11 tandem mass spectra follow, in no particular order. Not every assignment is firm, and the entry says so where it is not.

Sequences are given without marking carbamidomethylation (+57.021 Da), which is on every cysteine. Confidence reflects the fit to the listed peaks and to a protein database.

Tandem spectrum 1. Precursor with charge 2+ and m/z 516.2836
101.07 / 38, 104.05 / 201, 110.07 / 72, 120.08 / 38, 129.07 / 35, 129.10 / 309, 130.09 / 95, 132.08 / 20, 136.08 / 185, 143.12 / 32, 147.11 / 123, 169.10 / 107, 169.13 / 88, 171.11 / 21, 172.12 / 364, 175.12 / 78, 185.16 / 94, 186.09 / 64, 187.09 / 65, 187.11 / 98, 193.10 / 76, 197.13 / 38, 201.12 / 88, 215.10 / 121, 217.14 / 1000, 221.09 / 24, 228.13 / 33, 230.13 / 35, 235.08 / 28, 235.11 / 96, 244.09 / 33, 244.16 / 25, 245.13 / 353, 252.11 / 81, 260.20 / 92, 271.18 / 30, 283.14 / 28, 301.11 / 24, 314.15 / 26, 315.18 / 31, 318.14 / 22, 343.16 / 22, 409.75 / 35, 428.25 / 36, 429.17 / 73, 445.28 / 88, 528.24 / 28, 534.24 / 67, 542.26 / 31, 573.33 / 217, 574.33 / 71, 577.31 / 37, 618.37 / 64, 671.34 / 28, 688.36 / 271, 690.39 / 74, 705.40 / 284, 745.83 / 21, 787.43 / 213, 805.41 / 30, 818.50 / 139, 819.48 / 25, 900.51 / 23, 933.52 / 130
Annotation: 147.11 = y1, 260.20 = y2, 445.28 = y4, 573.33 = y6, 688.36 = y7, 787.43 = y8, 900.51 = y9, 245.13 = b2, 129.10 = y1-H2O, 130.09 = y1-NH3, 428.25 = y4-NH3, 671.34 = y7-NH3, 217.14 = a2, 129.07 = int GA, 186.09 = int GQ, 187.11 = int VD-CO, 215.10 = int VD, 244.09 = int DGA, 301.11 = int DGAG, 314.15 = int GAGQ, 343.16 = int VDGA, 101.07 = Q immonium, 104.05 = M immonium
Peptide call: MLVDGAGQIK [almost certain, 99%]
Bonds covered: 7 of 9; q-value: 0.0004

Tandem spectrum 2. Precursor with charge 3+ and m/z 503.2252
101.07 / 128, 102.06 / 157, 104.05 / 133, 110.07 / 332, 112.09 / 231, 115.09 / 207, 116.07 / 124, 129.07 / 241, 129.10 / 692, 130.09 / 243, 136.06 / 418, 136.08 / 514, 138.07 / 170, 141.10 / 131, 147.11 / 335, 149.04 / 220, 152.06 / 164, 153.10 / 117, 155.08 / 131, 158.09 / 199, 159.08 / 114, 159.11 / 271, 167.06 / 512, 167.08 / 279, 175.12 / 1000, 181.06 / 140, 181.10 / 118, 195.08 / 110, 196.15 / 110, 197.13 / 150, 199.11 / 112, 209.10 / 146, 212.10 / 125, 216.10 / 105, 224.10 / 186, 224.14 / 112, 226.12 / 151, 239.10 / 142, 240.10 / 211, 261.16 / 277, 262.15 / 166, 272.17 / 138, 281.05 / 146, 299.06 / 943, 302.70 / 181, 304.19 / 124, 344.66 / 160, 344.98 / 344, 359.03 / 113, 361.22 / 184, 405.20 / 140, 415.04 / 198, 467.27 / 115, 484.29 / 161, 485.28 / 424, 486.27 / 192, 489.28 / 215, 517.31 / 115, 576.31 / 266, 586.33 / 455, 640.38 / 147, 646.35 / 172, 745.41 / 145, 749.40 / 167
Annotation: 175.12 = y1, 262.15 = y2, 361.22 = y3, 489.28 = y4, 576.31 = y5, 485.28 = b4, 158.09 = y1-NH3, 467.27 = b4-H2O, 101.07 = a1, 112.09 = R-NH3 immonium
Peptide call: QRSLS[Phospho]VT[Phospho]SQVSR [more likely than not, 80%] or QRS[Phospho]LSVT[Phospho]SQVSR [less likely, 10%] or QRS[Phospho]LS[Phospho]VTSQVSR [less likely, 5%]

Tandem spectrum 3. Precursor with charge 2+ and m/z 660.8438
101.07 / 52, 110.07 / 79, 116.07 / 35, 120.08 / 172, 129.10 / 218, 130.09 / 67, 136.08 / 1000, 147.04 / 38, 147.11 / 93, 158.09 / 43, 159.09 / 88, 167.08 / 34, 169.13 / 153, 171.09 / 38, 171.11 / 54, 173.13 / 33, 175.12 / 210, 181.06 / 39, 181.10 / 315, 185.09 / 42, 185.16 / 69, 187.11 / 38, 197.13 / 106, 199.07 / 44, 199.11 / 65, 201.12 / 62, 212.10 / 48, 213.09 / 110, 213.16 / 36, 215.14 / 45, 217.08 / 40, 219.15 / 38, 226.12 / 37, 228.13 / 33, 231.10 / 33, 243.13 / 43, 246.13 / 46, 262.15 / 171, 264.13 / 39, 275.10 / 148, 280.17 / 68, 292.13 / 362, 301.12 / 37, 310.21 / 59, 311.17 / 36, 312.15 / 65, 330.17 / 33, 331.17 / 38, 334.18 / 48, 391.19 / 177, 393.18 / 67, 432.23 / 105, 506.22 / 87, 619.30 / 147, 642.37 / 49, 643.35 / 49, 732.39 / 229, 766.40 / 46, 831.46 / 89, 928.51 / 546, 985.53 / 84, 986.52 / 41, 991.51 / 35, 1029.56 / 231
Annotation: 175.12 = y1, 262.15 = y2, 391.19 = y3, 506.22 = y4, 619.30 = y5, 732.39 = y6, 831.46 = y7, 928.51 = y8, 1029.56 = y9, 292.13 = b2, 393.18 = b3, 158.09 = y1-NH3, 275.10 = b2-NH3, 264.13 = a2, 169.13 = int PV-CO, 171.11 = int TP-CO, 181.10 = int TP-H2O, 185.16 = int VL-CO, 197.13 = int PV, 199.07 = int ES-H2O, 199.11 = int TP, 213.16 = int VL, 217.08 = int ES, 310.21 = int PVL, 101.07 = Q immonium, 136.08 = Y immonium
Peptide call: YQTPVLLDESR [almost certain, 99%]
Bonds covered: 9 of 10; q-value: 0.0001

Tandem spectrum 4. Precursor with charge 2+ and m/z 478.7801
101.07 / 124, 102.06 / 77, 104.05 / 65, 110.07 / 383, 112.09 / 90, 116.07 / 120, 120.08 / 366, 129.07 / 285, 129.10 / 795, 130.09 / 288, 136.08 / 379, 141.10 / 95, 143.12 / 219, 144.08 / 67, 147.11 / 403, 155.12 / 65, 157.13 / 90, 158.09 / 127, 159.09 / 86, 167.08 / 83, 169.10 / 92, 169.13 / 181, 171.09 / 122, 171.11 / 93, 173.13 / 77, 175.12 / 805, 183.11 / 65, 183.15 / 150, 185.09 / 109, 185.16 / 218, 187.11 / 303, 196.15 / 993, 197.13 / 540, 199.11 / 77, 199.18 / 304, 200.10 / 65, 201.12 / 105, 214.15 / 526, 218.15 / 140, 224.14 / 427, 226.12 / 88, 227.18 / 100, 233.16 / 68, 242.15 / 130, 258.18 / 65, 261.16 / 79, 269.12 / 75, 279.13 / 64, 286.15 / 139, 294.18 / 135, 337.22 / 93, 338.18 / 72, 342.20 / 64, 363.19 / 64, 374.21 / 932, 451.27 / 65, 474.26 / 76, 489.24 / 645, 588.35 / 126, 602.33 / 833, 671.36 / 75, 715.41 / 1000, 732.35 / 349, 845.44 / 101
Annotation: 175.12 = y1, 374.21 = y3, 489.24 = y4, 602.33 = y5, 715.41 = y6, 242.15 = b2, 158.09 = y1-NH3, 286.15 = y2-NH3, 224.14 = b2-H2O, 337.22 = b3-H2O, 101.07 = a1, 214.15 = a2, 342.20 = int ILD, 112.09 = R-NH3 immonium
Peptide call: QIILDAQR [almost certain, 99%]
Bonds covered: 5 of 7; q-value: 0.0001

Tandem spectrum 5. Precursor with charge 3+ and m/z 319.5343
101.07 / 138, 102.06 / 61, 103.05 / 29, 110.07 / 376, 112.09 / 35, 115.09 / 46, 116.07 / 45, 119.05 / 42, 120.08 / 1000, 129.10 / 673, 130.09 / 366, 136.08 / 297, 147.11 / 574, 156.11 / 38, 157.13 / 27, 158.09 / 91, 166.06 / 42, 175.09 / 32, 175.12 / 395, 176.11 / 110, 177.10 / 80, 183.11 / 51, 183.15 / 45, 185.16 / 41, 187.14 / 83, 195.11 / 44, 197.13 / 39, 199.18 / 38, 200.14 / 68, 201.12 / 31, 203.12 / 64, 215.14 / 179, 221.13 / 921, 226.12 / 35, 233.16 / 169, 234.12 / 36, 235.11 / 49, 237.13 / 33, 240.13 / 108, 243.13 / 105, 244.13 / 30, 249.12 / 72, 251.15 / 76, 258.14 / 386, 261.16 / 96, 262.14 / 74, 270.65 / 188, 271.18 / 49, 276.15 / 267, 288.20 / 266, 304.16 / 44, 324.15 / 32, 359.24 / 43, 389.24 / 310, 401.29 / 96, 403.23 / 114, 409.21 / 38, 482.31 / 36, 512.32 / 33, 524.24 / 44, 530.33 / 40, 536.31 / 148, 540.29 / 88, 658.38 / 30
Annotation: 175.12 = y1, 288.20 = y2, 401.29 = y3, 530.33 = y4, 658.38 = y5, 200.14 = b2, 158.09 = y1-NH3, 271.18 = y2-NH3, 512.32 = y4-H2O, 183.11 = b2-NH3, 101.07 = Q immonium, 102.06 = E immonium, 112.09 = R-NH3 immonium
Peptide call: AKVQEILR [highly likely, 90%]
Bonds covered: 6 of 7; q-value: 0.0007

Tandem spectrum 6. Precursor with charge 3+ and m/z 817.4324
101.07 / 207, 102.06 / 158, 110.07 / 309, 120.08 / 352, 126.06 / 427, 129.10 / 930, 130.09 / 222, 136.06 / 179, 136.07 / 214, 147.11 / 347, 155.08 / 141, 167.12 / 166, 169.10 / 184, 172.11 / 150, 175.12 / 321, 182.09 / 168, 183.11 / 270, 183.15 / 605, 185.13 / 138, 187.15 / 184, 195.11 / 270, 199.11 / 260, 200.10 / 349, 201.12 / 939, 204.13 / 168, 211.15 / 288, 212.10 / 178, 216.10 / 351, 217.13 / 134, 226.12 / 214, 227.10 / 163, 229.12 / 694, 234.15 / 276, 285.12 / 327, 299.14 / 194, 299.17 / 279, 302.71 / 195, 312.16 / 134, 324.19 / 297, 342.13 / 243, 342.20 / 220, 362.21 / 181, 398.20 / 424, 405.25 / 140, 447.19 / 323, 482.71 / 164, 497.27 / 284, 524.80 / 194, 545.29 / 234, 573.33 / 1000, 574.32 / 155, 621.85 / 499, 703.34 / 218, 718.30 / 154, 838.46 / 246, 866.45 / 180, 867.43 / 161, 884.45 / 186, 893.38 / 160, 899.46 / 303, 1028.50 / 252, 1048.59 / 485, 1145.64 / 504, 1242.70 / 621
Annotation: 147.11 = y1, 838.46 = y8, 1048.59 = y10, 524.80 = y10^2, 1145.64 = y11, 573.33 = y11^2, 1242.70 = y12, 621.85 = y12^2, 216.10 = b2, 129.10 = y1-H2O, 130.09 = y1-NH3, 285.12 = b3-H3PO4, 398.20 = b4-H3PO4, 497.27 = b5-H3PO4, 893.38 = b8-H2O, 884.45 = b9-H3PO4, 405.25 = int LPPP, 101.07 = Q immonium
Peptide call: TNS[Phospho]IVSQTAILPPPISTTVTTTK [more likely than not, 75%] or TNSIVS[Phospho]QTAILPPPISTTVTTTK [less likely, 10%] or something unlisted [less likely, 15%]

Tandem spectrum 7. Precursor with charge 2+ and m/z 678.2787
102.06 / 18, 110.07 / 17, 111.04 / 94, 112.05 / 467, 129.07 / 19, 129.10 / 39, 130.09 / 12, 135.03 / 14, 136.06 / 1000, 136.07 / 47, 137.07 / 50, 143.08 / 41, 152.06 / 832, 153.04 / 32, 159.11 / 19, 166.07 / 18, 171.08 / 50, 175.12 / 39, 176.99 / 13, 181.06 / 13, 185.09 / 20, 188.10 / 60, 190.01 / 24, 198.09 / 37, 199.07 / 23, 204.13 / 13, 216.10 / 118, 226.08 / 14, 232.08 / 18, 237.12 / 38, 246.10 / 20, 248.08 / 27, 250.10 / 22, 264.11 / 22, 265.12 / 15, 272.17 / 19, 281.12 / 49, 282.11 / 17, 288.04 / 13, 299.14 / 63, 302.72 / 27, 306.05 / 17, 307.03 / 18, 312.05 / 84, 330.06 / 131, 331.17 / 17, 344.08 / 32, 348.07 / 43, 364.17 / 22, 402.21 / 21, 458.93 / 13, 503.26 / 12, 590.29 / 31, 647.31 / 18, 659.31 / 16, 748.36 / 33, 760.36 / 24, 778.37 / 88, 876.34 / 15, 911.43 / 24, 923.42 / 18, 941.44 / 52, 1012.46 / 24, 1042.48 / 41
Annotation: 175.12 = y1, 876.34 = y8, 216.10 = b2, 331.17 = y3-H3PO4, 402.21 = y4-H3PO4, 503.26 = y5-H3PO4, 590.29 = y6-H3PO4, 778.37 = y8-H3PO4, 941.44 = y9-H3PO4, 1042.48 = y10-H3PO4, 198.09 = b2-H2O, 199.07 = b2-NH3, 299.14 = b3-H2O, 188.10 = a2, 136.07 = Y immonium
Peptide call: NTTYTSSTASS[Phospho]R [about even, 50%] or NTTYTSSTAS[Phospho]SR [about even, 45%]

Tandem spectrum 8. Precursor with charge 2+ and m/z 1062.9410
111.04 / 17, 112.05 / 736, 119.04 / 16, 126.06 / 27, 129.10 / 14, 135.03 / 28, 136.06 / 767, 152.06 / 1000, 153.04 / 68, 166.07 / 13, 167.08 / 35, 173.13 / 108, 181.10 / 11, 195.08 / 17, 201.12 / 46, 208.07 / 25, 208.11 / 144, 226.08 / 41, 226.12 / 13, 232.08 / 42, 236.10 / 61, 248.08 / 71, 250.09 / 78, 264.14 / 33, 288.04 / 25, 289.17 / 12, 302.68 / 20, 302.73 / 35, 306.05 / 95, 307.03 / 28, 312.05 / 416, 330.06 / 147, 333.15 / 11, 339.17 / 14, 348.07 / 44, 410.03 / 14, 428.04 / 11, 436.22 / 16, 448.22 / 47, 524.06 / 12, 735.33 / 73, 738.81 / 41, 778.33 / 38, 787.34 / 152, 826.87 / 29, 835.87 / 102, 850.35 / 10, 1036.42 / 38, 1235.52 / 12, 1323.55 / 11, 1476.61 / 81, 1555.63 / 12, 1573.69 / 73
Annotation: 448.22 = y4, 735.33 = y7, 850.35 = y8, 1036.42 = y10, 1235.52 = y12, 1476.61 = y15, 738.81 = y15^2, 1573.69 = y16, 787.34 = y16^2, 835.87 = y17^2, 201.12 = b2, 778.33 = y16-H2O^2, 826.87 = y17-H2O^2, 173.13 = a2
Peptide call: TVSS[Phospho]PPPGSAQGEDTADRGES [about even, 60%] or TVS[Phospho]SPPPGSAQGEDTADRGES [less likely, 25%]

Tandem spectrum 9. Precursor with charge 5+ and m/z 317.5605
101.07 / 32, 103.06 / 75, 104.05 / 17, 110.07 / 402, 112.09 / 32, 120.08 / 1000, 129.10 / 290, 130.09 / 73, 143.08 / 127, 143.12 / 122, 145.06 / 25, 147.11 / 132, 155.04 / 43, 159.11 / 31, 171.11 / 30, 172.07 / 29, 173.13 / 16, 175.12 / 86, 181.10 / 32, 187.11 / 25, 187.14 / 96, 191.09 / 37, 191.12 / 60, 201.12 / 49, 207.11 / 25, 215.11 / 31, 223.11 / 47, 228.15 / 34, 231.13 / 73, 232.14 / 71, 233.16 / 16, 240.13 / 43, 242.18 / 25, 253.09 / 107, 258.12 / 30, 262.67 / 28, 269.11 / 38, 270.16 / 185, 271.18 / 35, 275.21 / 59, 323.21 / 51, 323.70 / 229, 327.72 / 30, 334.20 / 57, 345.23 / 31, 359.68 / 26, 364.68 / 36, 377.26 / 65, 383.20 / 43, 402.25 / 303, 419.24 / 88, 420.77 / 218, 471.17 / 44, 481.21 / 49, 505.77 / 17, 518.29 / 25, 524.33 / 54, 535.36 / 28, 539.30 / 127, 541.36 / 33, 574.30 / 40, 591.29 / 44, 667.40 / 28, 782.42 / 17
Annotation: 175.12 = y1, 232.14 = y2, 345.23 = y3, 402.25 = y4, 539.30 = y5, 270.16 = y5^2, 667.40 = y6, 334.20 = y6^2, 782.42 = y7, 505.77 = y9^2, 574.30 = y10^2, 383.20 = y10^3, 215.11 = y2-NH3, 191.12 = a2, 143.12 = int GI-CO, 171.11 = int GI, 253.09 = int HD, 269.11 = int MH, 471.17 = int SMHD, 481.21 = int HDID, 104.05 = M immonium, 110.07 = H immonium, 112.09 = R-NH3 immonium, 120.08 = F immonium
Peptide call: AFSMHDIDKHGIGR [almost certain, 99%]
Bonds covered: 9 of 13; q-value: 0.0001

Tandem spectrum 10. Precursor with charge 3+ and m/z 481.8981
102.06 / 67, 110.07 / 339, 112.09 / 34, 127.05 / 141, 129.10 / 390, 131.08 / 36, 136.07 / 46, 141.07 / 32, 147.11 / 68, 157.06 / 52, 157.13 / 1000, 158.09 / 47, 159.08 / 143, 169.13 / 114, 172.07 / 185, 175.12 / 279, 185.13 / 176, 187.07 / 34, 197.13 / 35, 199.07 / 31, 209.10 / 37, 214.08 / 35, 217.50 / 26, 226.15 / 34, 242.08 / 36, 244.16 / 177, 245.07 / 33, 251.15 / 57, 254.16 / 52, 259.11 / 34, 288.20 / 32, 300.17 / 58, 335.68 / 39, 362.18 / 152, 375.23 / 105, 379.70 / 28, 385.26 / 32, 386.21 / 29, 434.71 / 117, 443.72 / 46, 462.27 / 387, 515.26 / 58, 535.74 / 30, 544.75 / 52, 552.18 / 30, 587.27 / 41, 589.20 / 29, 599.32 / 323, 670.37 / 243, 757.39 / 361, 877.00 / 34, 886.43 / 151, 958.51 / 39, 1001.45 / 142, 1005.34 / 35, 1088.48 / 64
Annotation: 175.12 = y1, 288.20 = y2, 375.23 = y3, 462.27 = y4, 599.32 = y5, 300.17 = y5^2, 670.37 = y6, 335.68 = y6^2, 757.39 = y7, 886.43 = y8, 443.72 = y8^2, 1001.45 = y9, 1088.48 = y10, 544.75 = y10^2, 185.13 = b2, 158.09 = y1-NH3, 434.71 = y8-H2O^2, 535.74 = y10-H2O^2, 157.13 = a2, 131.08 = int SA-CO, 141.07 = int SA-H2O, 159.08 = int SA, 172.07 = int GN, 209.10 = int AH, 245.07 = int DE, 259.11 = int GNS, 102.06 = E immonium, 110.07 = H immonium, 112.09 = R-NH3 immonium
Peptide call: ALGNSDESAHSSIR [almost certain, 99%]
Bonds covered: 11 of 13; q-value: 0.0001

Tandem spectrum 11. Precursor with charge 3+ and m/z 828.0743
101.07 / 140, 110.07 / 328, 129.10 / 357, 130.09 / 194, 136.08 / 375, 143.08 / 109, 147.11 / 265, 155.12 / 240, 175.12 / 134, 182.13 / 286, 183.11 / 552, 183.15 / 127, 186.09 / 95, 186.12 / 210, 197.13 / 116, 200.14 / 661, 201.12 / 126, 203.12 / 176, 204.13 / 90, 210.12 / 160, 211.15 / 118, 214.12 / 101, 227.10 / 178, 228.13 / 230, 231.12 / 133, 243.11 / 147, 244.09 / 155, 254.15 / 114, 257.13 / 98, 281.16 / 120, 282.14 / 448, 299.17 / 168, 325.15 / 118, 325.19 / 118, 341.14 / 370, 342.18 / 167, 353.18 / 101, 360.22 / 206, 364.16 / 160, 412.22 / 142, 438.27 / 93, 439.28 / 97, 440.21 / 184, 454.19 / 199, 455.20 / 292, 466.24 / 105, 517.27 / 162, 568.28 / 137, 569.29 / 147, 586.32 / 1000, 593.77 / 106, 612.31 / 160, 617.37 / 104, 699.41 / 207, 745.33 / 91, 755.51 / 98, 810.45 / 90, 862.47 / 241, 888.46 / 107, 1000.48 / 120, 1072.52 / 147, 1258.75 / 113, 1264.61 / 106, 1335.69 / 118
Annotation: 147.11 = y1, 360.22 = y3, 586.32 = y5, 699.41 = y6, 862.47 = y7, 1335.69 = y12, 228.13 = b2, 299.17 = b3, 129.10 = y1-H2O, 130.09 = y1-NH3, 569.29 = y5-NH3, 210.12 = b2-H2O, 281.16 = b3-H2O, 282.14 = b3-NH3, 353.18 = b4-NH3, 466.24 = b5-H2O, 593.77 = b12-H2O^2, 745.33 = b15-H2O^2, 101.07 = a1, 200.14 = a2, 143.08 = int AA, 183.15 = int LP-CO, 186.09 = int AN, 186.12 = int NV-CO, 211.15 = int LP, 214.12 = int NV, 227.10 = int PE, 244.09 = int DQ, 257.13 = int AAN, 341.14 = int PEN, 440.21 = int PENV, 110.07 = H immonium, 136.08 = Y immonium
Peptide call: QVAANPDDQAHGMTAIYLPENVK [highly likely, 90%]
Bonds covered: 8 of 22; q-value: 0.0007

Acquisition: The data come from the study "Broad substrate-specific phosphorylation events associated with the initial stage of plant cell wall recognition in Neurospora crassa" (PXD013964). The biological source of the sample is Neurospora crassa. The peptides result from digestion with trypsin. The data come from Q Exactive.